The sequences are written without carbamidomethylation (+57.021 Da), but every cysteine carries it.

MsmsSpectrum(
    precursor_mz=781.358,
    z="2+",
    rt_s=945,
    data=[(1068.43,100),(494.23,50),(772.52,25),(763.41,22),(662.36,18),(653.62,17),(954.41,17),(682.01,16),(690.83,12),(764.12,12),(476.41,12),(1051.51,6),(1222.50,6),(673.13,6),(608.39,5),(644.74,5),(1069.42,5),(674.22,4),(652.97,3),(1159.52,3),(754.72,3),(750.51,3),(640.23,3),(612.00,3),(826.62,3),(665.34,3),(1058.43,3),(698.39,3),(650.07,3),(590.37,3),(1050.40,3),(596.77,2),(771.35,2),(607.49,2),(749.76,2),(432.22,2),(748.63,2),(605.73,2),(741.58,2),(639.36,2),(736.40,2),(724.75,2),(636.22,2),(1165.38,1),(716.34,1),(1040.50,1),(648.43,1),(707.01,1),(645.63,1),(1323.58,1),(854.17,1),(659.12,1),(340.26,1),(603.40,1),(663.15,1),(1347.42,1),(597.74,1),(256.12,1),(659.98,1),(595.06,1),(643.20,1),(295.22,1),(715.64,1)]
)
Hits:
#1 ITGMTGHQQNPGTGY, 99%
Mods: none | Explained intensity: 70% | Backbone bonds with an ion: 9 of 14 | Termini: one end was not made by the enzyme | Residues whose order the peaks leave open: I1-M4, G6-H7, P11-G12
Peak labels:
476.41  a5+ or y5-H2O+
494.23  y5+
590.37  y6-H2O+
608.39  y6+
612.00  b12++
662.36  b13++
665.34  y13-H2O++
682.01  b14-H2O++
690.83  b14++
698.39  b7+
772.52  p-H2O++
826.62  b8+
954.41  b9+
1050.40  b10-H2O+
1051.51  b10-NH3+
1058.43  y10+
1068.43  b10+
1069.42  b10+ iso1
1159.52  y11+
1222.50  b12+

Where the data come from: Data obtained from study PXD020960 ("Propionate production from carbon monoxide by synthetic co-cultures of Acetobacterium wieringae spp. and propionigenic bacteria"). Organisms in this study: Acetobacterium wieringae and Anaerotignum neopropionicum DSM 3847. The enzyme used for digestion was trypsin. Mass spectrometer: LTQ Orbitrap. Fragmentation method: CID. Fragments were measured at unit resolution, so match them within 0.5 m/z.